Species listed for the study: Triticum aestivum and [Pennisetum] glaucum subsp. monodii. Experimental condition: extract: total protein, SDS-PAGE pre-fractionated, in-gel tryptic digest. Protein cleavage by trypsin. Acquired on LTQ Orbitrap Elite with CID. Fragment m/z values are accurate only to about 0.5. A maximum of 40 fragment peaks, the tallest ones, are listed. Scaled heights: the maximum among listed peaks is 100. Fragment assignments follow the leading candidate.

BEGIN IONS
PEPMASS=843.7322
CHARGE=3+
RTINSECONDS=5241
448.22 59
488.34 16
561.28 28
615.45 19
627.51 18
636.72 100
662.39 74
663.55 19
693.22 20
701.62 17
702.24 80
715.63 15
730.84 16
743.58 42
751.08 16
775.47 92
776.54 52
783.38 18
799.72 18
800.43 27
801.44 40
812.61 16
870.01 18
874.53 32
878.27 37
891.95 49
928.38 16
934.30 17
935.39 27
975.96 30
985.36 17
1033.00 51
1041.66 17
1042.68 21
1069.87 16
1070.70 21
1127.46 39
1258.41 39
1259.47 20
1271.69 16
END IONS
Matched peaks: 561.28: y5, 662.39: y6, 775.47: y7, 874.53: y8, 1271.69: y12, 636.72: y12(2+), 702.24: y13(2+), 1127.46: b10, 1258.41: b11, 878.27: b16(2+), 934.30: b17(2+), 985.36: b18(2+), 1069.87: b20(2+), 627.51: y12-18(2+), 975.96: b18-18(2+), 448.22: y4 or b5, 1041.66: y18(2+) or b19(2+), 663.55: y6 iso1, 776.54: y7 iso1, 1259.47: b11 iso1
Best hit: SSSSVEK[Carbamyl]SYEMPDGQVITIGSER
Conf.: 0.35
Other contenders: none
Precursor neutral mass: 2528.175 Da